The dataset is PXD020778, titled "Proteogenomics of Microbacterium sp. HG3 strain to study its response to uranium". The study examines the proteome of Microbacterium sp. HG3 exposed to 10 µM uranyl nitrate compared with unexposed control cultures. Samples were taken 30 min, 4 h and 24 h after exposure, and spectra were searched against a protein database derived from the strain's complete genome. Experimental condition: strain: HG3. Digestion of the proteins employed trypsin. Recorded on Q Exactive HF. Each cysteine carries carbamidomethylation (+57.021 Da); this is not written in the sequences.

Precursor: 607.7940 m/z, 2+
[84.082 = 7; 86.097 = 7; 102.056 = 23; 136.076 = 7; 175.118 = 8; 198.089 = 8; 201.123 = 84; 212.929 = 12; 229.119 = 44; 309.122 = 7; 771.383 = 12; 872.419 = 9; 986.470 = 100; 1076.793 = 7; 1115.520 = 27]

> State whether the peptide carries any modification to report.
Modifications to report: none.

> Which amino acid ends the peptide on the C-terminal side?
Arginine, written R.

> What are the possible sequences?
VEGGTYGNVYR (confidence 0.99)

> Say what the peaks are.
102.056 imm(E) | 136.076 imm(Y) | 175.118 y1 | 201.123 a2 | 229.119 b2 | 771.383 y6 | 872.419 y7 | 986.470 y9 | 1115.520 y10

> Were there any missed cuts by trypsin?
No missed sites.

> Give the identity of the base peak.
m/z 986.470 is due to y9, that is, the last 9 residues (GGTYGNVYR), charge 1+.

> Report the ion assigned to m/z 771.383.
mz=771.383; ion=y6; description=the last 6 residues (YGNVYR), charge 1+

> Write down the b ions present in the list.
b2.